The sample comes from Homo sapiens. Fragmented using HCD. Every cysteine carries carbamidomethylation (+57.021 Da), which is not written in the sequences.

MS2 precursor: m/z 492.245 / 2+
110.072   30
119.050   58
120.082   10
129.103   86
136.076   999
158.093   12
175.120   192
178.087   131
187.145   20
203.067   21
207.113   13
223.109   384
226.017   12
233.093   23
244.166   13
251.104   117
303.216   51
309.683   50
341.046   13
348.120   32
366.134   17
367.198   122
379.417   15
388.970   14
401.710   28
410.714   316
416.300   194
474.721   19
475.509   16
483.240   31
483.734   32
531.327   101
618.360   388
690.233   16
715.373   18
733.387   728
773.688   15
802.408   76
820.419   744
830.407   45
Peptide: YSDSDLKR - confident
Chemical formula: C41H66N12O16 | Monoisotopic mass: 982.4720 Da | Matched intensity: 90% | Protein: Protein tyrosine phosphatase domain-containing protein 1 (PTPDC1, A2A3K4) | Organism: Homo sapiens | Precursor neutral mass: 982.475 Da | Order not fixed by the main ion series: none
Peaks accounted for:
imm(Y): 136.076
y1-NH3: 158.093
y1: 175.120
int SD: 203.067
a2: 223.109
b2-H2O: 233.093
b2: 251.104
y2: 303.216
y5++: 309.683
b3-H2O: 348.120
b3: 366.134
y6++: 367.198
y7-H2O++: 401.710
y7++: 410.714
y3: 416.300
prec-H2O++: 483.240
prec-NH3++: 483.734
y4: 531.327
y5: 618.360
y6-H2O: 715.373
y6: 733.387
y7-H2O: 802.408
y7: 820.419